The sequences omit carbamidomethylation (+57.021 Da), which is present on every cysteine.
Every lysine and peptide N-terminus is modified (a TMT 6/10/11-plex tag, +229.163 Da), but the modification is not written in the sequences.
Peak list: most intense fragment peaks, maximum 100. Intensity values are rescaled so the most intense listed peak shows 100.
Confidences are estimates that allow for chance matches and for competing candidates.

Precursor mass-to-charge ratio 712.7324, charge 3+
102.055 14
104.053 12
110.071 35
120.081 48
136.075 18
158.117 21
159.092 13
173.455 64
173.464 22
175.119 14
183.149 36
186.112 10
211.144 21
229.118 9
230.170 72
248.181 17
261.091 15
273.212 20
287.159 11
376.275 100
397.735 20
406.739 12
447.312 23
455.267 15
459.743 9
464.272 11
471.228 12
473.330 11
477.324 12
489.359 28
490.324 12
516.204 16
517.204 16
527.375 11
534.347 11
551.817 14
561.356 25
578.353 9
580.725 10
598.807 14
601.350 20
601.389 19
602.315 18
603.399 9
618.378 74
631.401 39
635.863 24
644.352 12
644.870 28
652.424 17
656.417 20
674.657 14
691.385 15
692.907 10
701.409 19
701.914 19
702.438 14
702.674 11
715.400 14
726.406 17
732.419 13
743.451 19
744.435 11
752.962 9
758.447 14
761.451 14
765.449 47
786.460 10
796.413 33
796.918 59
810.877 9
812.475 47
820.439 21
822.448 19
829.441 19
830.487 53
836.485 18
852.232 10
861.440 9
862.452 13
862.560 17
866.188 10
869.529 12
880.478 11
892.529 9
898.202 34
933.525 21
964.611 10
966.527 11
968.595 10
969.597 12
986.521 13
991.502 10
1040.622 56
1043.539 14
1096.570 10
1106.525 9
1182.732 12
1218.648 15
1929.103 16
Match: AILESSPIMEAFGNAK
Reliability: 0.99
Modifications: only the fixed ones | Formula: C90[13C]8H160N20[15N]2O28S | Calculated mass: 2135.1702 Da | Cleavages seen: 11 of 15 | Organism: Homo sapiens | Order taken from the database: A1-L3, P7-I8, M9-E10
Peak labels:
102.055: imm E
104.053: imm M
120.081: imm F
230.170: whole tag
273.212: a1
376.275: y1
447.312: y2
471.228: internal-PIME
527.375: b3
561.356: y3
601.350: y4-NH3
618.378: y4
656.417: b4
743.451: b5
765.449: y5
796.413: y13-H2O++
796.918: y13-H2O++ M+1
812.475: b6-H2O
830.487: b6
836.485: y6
1040.622: b8
1096.570: y8
Probable co-eluting peptide: LQAVEVVITHLAPGTK/3 at m/z 712.11, with y2 477.324, y3 534.347, y4 631.401, y5 702.438, b6 869.529, b7 968.595, b9 1182.732

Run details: The analysed material came from Homo sapiens. Experimental condition: material: sperm from semen; clinical group: normal. The digesting enzyme was trypsin. Recorded with HCD fragmentation (instrument: Orbitrap Fusion).